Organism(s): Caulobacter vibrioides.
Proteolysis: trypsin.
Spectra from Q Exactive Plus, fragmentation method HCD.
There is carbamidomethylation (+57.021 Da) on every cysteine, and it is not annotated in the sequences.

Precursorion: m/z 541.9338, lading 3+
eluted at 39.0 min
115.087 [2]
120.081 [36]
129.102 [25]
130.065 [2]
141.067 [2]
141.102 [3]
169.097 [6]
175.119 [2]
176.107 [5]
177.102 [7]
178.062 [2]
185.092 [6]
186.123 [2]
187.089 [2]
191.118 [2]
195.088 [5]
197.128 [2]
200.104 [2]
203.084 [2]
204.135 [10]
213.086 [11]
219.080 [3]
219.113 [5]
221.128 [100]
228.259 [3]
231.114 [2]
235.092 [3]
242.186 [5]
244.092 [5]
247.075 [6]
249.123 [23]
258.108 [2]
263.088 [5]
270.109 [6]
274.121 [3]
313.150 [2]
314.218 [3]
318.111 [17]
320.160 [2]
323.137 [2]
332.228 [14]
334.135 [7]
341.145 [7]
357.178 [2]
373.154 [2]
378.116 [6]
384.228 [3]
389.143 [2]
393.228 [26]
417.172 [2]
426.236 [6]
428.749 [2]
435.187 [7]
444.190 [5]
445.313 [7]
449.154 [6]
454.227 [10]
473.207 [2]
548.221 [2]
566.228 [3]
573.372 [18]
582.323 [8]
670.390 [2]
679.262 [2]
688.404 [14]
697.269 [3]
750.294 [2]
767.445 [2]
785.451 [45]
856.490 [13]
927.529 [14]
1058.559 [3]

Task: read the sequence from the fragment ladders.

Precursor m/z 541.9338 at 3+ works out to 1622.780 Da neutral mass.

y-ion ladder, read starting at the C-terminus, from H2O plus a proton (19.018):
y2 204.135: +185.117 = a gap that may be G + K (this step gives no order)
y3 332.228: +128.093 = K
y4 445.313: +113.085 = L/I
y? 573.372: +128.059 = a gap that may be Q, or A + G (this step gives no order)
y? 688.404: +115.032 = D
y? 785.451: +97.047 = P
y? 856.490: +71.039 = A
y? 927.529: +71.039 = A
y? 1058.559: +131.030 = M
Gap from the last y ion to MH+: 565.23 = a stretch that the mass alone does not identify

Reading from the N-terminal end, the b series starts at a proton (1.007):
b2 249.123: +248.116 = a gap that may be F + T (this step gives no order)
b3 320.160: +71.037 = A
b4 435.187: +115.027 = D
b5 566.228: +131.041 = M
b6 697.269: +131.041 = M

Sequence with mass gaps: {248.116}ADMMAAPD{128.059}LK{185.117}. Read L as L or I.

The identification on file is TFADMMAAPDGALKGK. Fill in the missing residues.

The gap of 248.116 is TF, calculated 248.116.
The gap of 128.059 is GA, calculated 128.059.
The gap of 185.117 is GK, calculated 185.116.
Its calculated mass is 1622.780 Da, and the precursor gives 1622.780.

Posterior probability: 0.99
Matched peaks: immonium F (120.081); y1-H2O (129.102); int AP-CO (141.102); int AP (169.097); int PD-CO (185.092); y2-H2O (186.123); int FA-CO (191.118); int MA (203.084); y2 (204.135); int PD (213.086); int DM-CO (219.080); int FA (219.113); a2 (221.128); b2-H2O (231.114); int MM-CO (235.092); int LK (242.186); int DGA (244.092); int DM (247.075); b2 (249.123); int MM (263.088); int PDG (270.109); int MAA (274.121); y3-H2O (314.218); int ADM (318.111); b3 (320.160); y3 (332.228); int APDG (341.145); int DGAL (357.178); int DMM (378.116); y8-H2O²⁺ (384.228); y8²⁺ (393.228); b4-H2O (417.172); y9²⁺ (428.749); b4 (435.187); y4 (445.313); int ADMM (449.154); int PDGAL (454.227); b5-H2O (548.221); b5 (566.228); y6 (573.372); int PDGALK (582.323); y7-H2O (670.390); b6-H2O (679.262); y7 (688.404); b6 (697.269); b7-H2O (750.294); y8-H2O (767.445); y8 (785.451); y9 (856.490); y10 (927.529); y11 (1058.559)